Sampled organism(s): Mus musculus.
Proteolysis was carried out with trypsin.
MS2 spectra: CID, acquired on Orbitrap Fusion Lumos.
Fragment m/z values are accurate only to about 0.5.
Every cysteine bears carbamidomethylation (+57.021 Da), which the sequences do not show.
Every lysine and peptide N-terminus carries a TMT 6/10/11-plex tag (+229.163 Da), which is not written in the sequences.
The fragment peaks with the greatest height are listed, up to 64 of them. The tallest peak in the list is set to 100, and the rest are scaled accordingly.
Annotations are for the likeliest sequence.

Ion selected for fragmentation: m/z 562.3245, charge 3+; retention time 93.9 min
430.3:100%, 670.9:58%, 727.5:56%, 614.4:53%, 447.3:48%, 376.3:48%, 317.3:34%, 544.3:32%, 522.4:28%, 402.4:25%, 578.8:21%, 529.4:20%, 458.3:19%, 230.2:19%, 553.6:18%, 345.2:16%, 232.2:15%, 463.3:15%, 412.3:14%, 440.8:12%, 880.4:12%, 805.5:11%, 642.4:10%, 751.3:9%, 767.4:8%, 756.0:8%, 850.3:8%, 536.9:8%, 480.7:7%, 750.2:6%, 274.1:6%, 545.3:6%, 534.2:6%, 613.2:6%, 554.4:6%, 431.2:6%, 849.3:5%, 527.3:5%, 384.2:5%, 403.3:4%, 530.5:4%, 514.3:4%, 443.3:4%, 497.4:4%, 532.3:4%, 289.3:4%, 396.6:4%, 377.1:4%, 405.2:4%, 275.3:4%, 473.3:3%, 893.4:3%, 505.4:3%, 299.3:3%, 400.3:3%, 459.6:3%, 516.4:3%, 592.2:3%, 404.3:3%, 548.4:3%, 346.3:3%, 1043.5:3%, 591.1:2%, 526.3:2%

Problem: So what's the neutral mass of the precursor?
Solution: 1683.952 Da, the result of (m/z minus 1.00728) times 3.

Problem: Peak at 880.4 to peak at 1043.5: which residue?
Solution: For a gap of 163.1, the match is tyrosine (Y), with residue mass 163.1.

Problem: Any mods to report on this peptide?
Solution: No, there is none to report.

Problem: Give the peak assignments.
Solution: 232.2 -> y2 +GR | 345.2 -> y3 +L | 458.3 -> y4 +L | 529.4 -> y5 +A | 642.4 -> y6 +L | 805.5 -> y7 +Y | 536.9 -> y10^2+ +PGL | 613.2 -> b5 | 767.4 -> b7 +PG | 384.2 -> b7^2+ | 880.4 -> b8 +L | 440.8 -> b8^2+ | 1043.5 -> b9 +Y | 522.4 -> b9^2+ | 578.8 -> b10^2+ +L | 614.4 -> b11^2+ +A | 670.9 -> b12^2+ +L | 727.5 -> b13^2+ +L | 756.0 -> b14^2+ +G | 530.5 -> y5 iso1

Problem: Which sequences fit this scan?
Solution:
  GGPGDPGLYLALLGR (99%)

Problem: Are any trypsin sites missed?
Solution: Missed cleavages: none.